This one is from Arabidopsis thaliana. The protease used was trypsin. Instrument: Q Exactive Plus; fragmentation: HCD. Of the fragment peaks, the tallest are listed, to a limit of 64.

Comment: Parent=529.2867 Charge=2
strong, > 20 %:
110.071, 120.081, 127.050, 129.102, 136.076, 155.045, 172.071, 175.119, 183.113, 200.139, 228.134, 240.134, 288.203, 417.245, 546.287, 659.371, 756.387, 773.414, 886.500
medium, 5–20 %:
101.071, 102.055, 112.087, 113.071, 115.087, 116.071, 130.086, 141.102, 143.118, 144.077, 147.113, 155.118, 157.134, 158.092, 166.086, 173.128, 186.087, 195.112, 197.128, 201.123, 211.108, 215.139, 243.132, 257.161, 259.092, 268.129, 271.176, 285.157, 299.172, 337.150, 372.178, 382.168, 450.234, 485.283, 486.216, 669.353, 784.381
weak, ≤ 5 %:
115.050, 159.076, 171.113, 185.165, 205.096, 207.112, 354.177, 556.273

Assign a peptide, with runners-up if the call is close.
#1 GNINIEELR - very strong, 99%

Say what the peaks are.
172.071 (b_2); 773.414 (y_6); 288.203 (y_2); 546.287 (y_4); 659.371 (y_5); 175.119 (y_1); 417.245 (y_3); 756.387 (y_6-NH3); 155.045 (b_2-NH3); 228.134 (NI internal); 200.139 (NI-CO internal); 886.500 (y_7); 158.092 (y_1-NH3); 271.176 (y_2-NH3); 285.157 (b_3); 102.055 (immonium E); 257.161 (a_3); 268.129 (b_3-NH3); 259.092 (EE internal); 215.139 (IE-CO internal); 382.168 (b_4-NH3); 144.077 (a_2); 243.132 (IE internal); 112.087 (immonium R-NH3); 372.178 (IEE internal); 486.216 (NIEE internal)

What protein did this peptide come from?
Glycine dehydrogenase (decarboxylating) 2, mitochondrial (GLDP2, O80988), residues 700 to 708 (other genes whose proteins hold it: 4).

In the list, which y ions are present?
y1, y2, y3, y4, y5, y6 and y7.